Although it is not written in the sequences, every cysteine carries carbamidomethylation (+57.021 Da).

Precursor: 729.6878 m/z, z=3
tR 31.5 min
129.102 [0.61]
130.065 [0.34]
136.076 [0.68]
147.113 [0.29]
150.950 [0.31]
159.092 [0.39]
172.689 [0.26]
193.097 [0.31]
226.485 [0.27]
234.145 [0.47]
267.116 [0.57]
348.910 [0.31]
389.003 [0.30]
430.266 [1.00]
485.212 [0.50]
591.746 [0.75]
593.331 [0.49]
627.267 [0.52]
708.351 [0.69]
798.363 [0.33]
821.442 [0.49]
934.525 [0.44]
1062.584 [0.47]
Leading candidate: MYQHHNWQGALLDYPVSK
P(correct): 0.99
Close rivals: none
Mods: none | Elemental formula: C100H143N27O27S | Share of listed intensity explained: 73% | From protein: Oxaloacetate tautomerase YcgM (ycgM, P76004) | Residues: 1-18 | Neutral mass: 2186.042 Da
Assigned peaks: 129.102 (y(1)-H2O) | 136.076 (Imm-Y) | 147.113 (y(1)) | 159.092 (Imm-W) | 234.145 (y(2)) | 267.116 (a(2)) | 430.266 (y(4)) | 591.746 (b(9)++) | 593.331 (y(5)) | 627.267 (b(10)++) | 708.351 (y(6)) | 821.442 (y(7)) | 934.525 (y(8)) | 1062.584 (y(10))

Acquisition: Species listed for the study: Escherichia coli and Saccharomyces cerevisiae. Recorded for this sample: material: recombinant Trx-Pol32 RBM (aa 248-264) fusion protein expressed in E. coli; treatment: in vitro kinase reaction with TAP-tagged Cdc7. The protease used was trypsin. Peptides were fragmented with HCD and the spectra were recorded on Orbitrap Exploris 480.